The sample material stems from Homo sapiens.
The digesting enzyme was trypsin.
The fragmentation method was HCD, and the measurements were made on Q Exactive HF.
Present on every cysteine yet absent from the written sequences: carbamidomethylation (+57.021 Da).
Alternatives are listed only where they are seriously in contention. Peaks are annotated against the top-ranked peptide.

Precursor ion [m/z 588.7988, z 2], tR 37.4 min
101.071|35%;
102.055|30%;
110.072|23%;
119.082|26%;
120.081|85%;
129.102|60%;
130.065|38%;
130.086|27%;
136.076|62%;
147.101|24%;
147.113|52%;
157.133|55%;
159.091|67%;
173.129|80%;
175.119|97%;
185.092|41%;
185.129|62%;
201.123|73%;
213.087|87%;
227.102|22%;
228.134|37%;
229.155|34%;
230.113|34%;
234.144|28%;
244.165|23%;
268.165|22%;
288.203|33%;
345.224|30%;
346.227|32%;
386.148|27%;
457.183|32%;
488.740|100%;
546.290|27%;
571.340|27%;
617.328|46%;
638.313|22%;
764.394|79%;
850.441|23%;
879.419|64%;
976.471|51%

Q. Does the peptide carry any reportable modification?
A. None to report.

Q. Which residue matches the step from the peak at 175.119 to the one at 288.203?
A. A gap of 113.084 fits leucine or isoleucine (L/I), residue mass 113.084.

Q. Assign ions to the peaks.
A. 102.055 [E immonium] | 120.081 [F immonium] | 173.129 [a2] | 175.119 [y1] | 185.092 [SP internal] | 201.123 [b2] | 213.087 [PD internal] | 288.203 [y2] | 488.740 [y8(2+)] | 546.290 [y4] | 617.328 [y5] | 764.394 [y6] | 879.419 [y7] | 976.471 [y8]

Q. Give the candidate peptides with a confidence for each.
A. {"LSPDFAEELR": "secure"}

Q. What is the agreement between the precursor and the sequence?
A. Since the calculated m/z is 588.7984, the error works out to +0.7 ppm.

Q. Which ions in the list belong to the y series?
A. y1, y2, y4, y5, y6, y7 and y8.